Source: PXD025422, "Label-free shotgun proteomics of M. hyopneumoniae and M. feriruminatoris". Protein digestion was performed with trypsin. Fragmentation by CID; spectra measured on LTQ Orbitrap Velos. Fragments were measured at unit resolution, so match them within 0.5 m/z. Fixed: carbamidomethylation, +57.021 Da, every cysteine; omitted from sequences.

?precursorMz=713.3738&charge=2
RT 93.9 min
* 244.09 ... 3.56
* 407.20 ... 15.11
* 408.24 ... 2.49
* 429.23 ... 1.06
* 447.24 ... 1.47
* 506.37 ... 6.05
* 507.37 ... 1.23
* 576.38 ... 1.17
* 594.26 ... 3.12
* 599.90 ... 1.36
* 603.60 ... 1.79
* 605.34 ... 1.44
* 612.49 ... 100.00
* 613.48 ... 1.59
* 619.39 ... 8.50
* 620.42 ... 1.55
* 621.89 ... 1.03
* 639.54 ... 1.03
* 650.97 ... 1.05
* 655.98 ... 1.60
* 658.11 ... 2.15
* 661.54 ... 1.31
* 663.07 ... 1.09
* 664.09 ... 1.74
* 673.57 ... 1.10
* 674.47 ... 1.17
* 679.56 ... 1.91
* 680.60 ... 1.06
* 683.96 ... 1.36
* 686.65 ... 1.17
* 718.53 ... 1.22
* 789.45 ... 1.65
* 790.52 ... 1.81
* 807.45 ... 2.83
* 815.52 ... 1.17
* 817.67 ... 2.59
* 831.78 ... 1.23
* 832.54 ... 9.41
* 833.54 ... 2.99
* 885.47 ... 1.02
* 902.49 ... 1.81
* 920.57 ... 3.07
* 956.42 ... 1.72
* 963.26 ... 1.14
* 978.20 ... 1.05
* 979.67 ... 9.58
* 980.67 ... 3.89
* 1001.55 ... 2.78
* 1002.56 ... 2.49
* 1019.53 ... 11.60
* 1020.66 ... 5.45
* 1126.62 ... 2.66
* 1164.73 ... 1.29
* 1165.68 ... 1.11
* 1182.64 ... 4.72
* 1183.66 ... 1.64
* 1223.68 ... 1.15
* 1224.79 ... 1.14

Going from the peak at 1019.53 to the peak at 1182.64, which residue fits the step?
For a gap of 163.11, the match is tyrosine (Y), with residue mass 163.06.

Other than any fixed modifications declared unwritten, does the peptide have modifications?
No.

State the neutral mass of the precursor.
From (m/z − 1.00728) × 2 we get 1424.733 Da.

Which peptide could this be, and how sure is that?
DSPFFNVIVYPK 99%

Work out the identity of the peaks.
244.09 [y2] | 407.20 [y3] | 408.24 [y3+i] | 506.37 [y4] | 507.37 [y4+i] | 594.26 [b5] | 612.49 [y10^2] | 619.39 [y5] | 620.42 [y5+i] | 807.45 [b7] | 832.54 [y7] | 833.54 [y7+i] | 920.57 [b8] | 979.67 [y8] | 980.67 [y8+i] | 1001.55 [b9-H2O] | 1019.53 [b9] | 1020.66 [b9+i] | 1126.62 [y9] | 1182.64 [b10] | 1183.66 [b10+i]

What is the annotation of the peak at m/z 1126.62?
The peak at m/z 1126.62 belongs to y9, i.e. the last 9 residues (FFNVIVYPK), charge 1+.

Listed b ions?
b5, b7, b8, b9 and b10.